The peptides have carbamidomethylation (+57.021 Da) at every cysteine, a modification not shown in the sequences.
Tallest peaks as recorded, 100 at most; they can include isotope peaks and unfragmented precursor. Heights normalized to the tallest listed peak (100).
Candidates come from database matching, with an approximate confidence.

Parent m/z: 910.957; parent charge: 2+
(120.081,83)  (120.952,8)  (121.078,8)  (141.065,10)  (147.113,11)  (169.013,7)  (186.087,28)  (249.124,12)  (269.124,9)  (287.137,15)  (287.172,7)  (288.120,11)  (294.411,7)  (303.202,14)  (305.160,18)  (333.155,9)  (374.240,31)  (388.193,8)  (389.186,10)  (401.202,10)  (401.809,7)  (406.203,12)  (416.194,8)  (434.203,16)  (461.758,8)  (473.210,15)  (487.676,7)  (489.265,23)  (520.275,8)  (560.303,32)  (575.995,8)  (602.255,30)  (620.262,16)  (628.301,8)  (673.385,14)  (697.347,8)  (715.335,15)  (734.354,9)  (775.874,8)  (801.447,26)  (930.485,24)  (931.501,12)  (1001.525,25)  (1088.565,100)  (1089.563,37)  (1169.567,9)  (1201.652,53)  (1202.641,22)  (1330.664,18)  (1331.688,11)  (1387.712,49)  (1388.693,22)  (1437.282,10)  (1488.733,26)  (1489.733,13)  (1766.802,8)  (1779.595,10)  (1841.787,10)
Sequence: GGAFTGEISAEQLADAGVK
Confidence: confident
PTMs: none
Elemental formula: C78H125N21O29
Share of listed intensity explained: 73%
Bonds covered: 15 of 18
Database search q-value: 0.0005
From protein: Triosephosphate isomerase (LOC112283121, A0A2K1KF46)
Organism: Physcomitrium patens
What each peak is:
imm(F)	120.081
y1	147.113
b3	186.087
internal-FT	249.124
internal-TGE	288.120
y3	303.202
a4	305.160
b4	333.155
y4	374.240
internal-TGEI	401.202
b5-H2O	416.194
b5	434.203
b6-H2O	473.210
y5	489.265
y6	560.303
b7-H2O	602.255
b7	620.262
y7	673.385
b8-H2O	715.335
y8	801.447
y9	930.485
y10	1001.525
y11	1088.565
y11 M+1	1089.563
y12	1201.652
y13	1330.664
y14	1387.712
y15	1488.733
y15 M+1	1489.733

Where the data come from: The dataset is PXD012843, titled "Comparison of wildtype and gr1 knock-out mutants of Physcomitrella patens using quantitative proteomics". The sample comes from Physcomitrium patens. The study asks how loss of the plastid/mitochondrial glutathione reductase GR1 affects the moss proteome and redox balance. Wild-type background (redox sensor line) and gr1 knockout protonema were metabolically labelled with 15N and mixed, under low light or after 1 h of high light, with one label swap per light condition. Sample details: material: protonema; treatment: low light; mixed genotypes: wild type background (plastid roGFP2 sensor line) and gr1 knockout. Protease used: trypsin. How were the spectra acquired? On Q Exactive, using HCD.